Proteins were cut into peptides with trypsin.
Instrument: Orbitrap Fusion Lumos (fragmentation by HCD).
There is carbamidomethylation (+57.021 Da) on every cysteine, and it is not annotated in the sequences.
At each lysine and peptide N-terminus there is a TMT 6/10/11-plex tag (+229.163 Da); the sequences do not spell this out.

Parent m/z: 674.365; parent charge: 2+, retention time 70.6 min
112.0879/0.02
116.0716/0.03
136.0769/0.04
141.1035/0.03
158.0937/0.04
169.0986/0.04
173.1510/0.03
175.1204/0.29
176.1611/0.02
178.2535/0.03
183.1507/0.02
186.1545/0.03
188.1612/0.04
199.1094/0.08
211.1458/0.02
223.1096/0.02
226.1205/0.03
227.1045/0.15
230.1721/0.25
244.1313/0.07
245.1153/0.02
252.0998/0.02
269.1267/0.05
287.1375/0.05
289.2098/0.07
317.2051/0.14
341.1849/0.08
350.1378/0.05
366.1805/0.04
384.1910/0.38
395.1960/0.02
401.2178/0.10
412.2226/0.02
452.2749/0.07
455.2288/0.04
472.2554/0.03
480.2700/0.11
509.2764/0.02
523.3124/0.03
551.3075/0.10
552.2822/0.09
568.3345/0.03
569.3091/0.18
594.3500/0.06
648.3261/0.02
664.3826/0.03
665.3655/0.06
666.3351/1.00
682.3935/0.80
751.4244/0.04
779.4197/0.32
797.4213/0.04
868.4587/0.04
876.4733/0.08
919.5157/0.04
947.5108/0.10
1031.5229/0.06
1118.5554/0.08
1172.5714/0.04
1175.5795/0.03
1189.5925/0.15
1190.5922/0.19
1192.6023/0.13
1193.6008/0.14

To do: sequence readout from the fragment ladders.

Since the precursor at m/z 674.365 has charge 2+, its neutral mass is 1346.715 Da.

From the C-terminus, the y series, with water plus one proton (19.018) as its origin:
y1 175.1204: +156.1026 = R
y3 401.2178: +226.0974 = perhaps E + P (order unknown)
y4 472.2554: +71.0376 = A
y5 569.3091: +97.0537 = P
y6 682.3935: +113.0844 = L/I
y7 797.4213: +115.0278 = D
y8 868.4587: +71.0374 = A
y9 1031.5229: +163.0642 = Y
Going from the last y ion to the whole peptide (MH+): 316.20 = S with the terminal +229.16

Starting from a proton (1.007), the b series reads from the N-terminus:
b1 317.2051: +316.1978 = S with the terminal +229.16
b2 480.2700: +163.0649 = Y
b3 551.3075: +71.0375 = A
b4 666.3351: +115.0276 = D
b5 779.4197: +113.0846 = L/I
b6 876.4733: +97.0536 = P
b7 947.5108: +71.0375 = A
Beyond the last b ion, up to the whole peptide (MH+, less water): 382.20 = an open gap

So far the sequence reads SYADLPA<226.0974>R, with masses in place of the unread parts. L stands for leucine or isoleucine, which have the same mass.

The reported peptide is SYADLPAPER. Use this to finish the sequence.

- PE: calculated 226.095, observed 226.0974
Whole peptide: calculated 1346.703 Da, measured 1346.715.

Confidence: confident, 99%
What each peak is: b(4) = 666.3351, y(6) = 682.3935, y(3)-17 = 384.1910, b(5) = 779.4197, y(1) = 175.1204, whole tag = 230.1721, y(5) = 569.3091, PE internal = 227.1045, b(1) = 317.2051, b(2) = 480.2700, b(3) = 551.3075, y(3) = 401.2178, b(7) = 947.5108, y(5)-17 = 552.2822, PE-28 internal = 199.1094, b(6) = 876.4733, a(2) = 452.2749, a(1) = 289.2098, y(9) = 1031.5229, prec-18^2 = 665.3655, y(2)-17 = 287.1375, YAD internal = 350.1378, y(8) = 868.4587, imm. Y = 136.0769, y(1)-17 = 158.0937, y(4)-17 = 455.2288, a(5) = 751.4244, PA internal = 169.0986, y(7) = 797.4213, a(7) = 919.5157, y(4) = 472.2554, a(3) = 523.3124, y(6)-18 = 664.3826, PA-28 internal = 141.1035, b(4)-18 = 648.3261, LP internal = 211.1458, imm. R-17 = 112.0879, LP-28 internal = 183.1507, PAPE internal = 395.1960